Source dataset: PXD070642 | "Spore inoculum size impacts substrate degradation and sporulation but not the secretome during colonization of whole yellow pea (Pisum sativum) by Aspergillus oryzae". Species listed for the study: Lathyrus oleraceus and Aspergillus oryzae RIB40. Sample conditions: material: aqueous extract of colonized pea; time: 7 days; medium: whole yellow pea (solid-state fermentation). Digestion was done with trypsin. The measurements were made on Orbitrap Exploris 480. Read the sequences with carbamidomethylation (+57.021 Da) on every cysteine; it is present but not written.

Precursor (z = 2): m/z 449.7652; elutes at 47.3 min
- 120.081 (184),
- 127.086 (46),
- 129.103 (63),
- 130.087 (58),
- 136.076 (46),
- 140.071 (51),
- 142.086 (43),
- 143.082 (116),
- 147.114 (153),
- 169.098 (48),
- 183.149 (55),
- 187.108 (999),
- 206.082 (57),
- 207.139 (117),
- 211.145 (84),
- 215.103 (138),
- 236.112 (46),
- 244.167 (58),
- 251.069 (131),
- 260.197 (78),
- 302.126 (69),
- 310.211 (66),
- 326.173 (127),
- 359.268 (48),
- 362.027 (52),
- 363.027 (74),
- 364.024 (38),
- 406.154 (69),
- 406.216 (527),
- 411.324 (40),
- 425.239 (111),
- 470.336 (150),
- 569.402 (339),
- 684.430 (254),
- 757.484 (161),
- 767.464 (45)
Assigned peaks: 129.103 is y(1)-H2O; 130.087 is y(1)-NH3; 147.114 is y(1); 183.149 is internal PI-CO; 187.108 is a(2); 211.145 is internal PI; 215.103 is b(2); 260.197 is y(2); 310.211 is internal PIV; 326.173 is internal DPI; 359.268 is y(3); 425.239 is internal VDPI; 569.402 is y(5); 684.430 is y(6)
Likeliest peptide: DVDPIVIK 99%
Explained intensity: 54%
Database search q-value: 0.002
Order not fixed by the main ion series: D1-V2, P4-I5